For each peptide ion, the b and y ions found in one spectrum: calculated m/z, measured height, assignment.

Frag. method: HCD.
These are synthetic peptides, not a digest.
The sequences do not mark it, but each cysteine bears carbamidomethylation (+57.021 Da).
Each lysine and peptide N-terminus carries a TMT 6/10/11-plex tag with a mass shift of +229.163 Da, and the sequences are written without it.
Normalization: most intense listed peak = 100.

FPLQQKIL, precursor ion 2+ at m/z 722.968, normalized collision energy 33
[377.2386 100] [b1]
[534.8525 19] [y7++]
[587.3754 9] [b3]
[600.8789 30] [b6++]
[602.4438 8] [y3]
[657.4209 37] [b7++]
[715.4340 7] [b4]
[730.5024 11] [y4]
[843.4926 4] [b5]
[858.5610 10] [y5]
[971.6451 4] [y6]
[1068.6979 87] [y7]

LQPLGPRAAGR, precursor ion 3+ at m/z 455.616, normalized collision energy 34
[175.1190 17] [y1]
[232.1404 2] [y2]
[303.1775 3] [y3]
[314.1879 5] [y6++]
[342.6986 5] [y7++]
[343.2543 13] [b1]
[374.2146 12] [y4]
[447.7670 21] [y9++]
[471.3128 100] [b2]
[496.3161 6] [b7++]
[511.7963 16] [y10++]
[567.3533 6] [b9++]
[595.8640 19] [b10++]
[681.4497 9] [b4]
[738.4711 8] [b5]
[894.5268 3] [y9]

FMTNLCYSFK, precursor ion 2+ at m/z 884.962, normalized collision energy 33
[376.2757 84] [y1]
[377.2386 100] [b1]
[508.2791 65] [b2]
[523.3442 41] [y2]
[609.3268 35] [b3]
[610.3762 62] [y3]
[723.3697 61] [b4]
[773.4395 41] [y4]
[836.4538 50] [b5]
[933.4702 59] [y5]
[996.4844 32] [b6]
[1046.5542 20] [y6]
[1159.5477 15] [b7]
[1160.5972 25] [y7]
[1246.5798 16] [b8]
[1261.6448 31] [y8]
[1392.6853 27] [y9]
[1393.6482 15] [b9]

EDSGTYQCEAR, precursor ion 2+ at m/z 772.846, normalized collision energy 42
[175.1190 79] [y1]
[246.1561 100] [y2]
[359.2128 40] [b1]
[375.1987 12] [y3]
[474.2397 81] [b2]
[535.2293 15] [y4]
[561.2718 17] [b3]
[618.2932 27] [b4]
[663.2879 11] [y5]
[719.3409 74] [b5]
[826.3512 9] [y6]
[882.4042 37] [b6]
[927.3989 6] [y7]
[984.4203 12] [y8]
[1010.4628 24] [b7]
[1071.4524 65] [y9]
[1170.4935 6] [b8]
[1186.4794 16] [y10]
[1299.5360 4] [b9]
[1370.5731 7] [b10]

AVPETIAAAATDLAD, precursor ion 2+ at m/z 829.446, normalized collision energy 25
[205.0819 6] [y2]
[301.2073 6] [b1]
[318.1660 19] [y3]
[400.2757 62] [b2]
[534.2406 19] [y5]
[605.2777 12] [y6]
[626.3711 12] [b4]
[676.3148 12] [y7]
[727.4188 81] [b5]
[840.5028 69] [b6]
[911.5400 87] [b7]
[982.5771 100] [b8]
[1053.6141 69] [b9]
[1124.6512 44] [b10]
[1340.7260 31] [b12]

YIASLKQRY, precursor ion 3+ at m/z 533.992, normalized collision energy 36
[182.0812 15] [y1]
[338.1823 6] [y2]
[393.2336 63] [b1]
[466.2408 6] [y3]
[506.3176 57] [b2]
[512.3110 7] [y6++]
[547.8296 24] [y7++]
[567.8680 100] [b6++]
[577.3547 66] [b3]
[604.3716 53] [y8++]
[631.8973 63] [b7++]
[664.3867 75] [b4]
[777.4708 13] [b5]
[823.4988 8] [y4]
[1023.6149 13] [y6]
[1094.6520 24] [y7]
[1207.7361 9] [y8]